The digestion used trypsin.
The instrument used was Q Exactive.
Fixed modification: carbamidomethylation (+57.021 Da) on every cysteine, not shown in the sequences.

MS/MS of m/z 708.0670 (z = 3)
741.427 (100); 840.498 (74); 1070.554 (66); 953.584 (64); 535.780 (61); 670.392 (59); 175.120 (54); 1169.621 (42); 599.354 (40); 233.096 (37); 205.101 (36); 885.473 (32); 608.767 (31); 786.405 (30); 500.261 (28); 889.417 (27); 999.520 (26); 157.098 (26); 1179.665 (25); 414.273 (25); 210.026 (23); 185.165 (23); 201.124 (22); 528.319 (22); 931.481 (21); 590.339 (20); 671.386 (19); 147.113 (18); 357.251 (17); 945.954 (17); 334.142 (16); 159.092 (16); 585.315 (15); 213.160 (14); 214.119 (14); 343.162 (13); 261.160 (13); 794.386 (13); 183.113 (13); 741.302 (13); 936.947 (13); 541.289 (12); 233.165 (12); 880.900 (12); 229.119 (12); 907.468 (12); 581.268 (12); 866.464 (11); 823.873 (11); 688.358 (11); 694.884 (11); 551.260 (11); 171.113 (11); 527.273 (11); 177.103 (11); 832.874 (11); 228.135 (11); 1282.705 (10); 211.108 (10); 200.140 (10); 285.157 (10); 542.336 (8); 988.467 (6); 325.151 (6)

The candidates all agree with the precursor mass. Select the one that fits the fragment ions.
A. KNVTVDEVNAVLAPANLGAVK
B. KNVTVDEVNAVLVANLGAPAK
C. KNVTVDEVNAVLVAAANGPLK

Option: C; peptide: KNVTVDEVNAVLVAAANGPLK.

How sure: secure, 99%
Fragment annotation:
y1	147.11
internal AV	171.11
internal VT-H2O	183.11
internal VL-CO	185.17
internal VT	201.12
internal EV-H2O	211.11
internal VL	213.16
internal NV	214.12
internal EV	229.12
internal VNA	285.16
internal EVN-H2O	325.15
internal EVN	343.16
y3	357.25
y4	414.27
b9 2+	500.26
y5	528.32
b10 2+	535.78
b5	542.34
b11 2+	585.32
y6	599.35
y7	670.39
y8	741.43
b7	786.41
y9	840.50
b8	885.47
y10	953.58
b9	999.52
b10	1070.55
b11	1169.62
b12	1282.71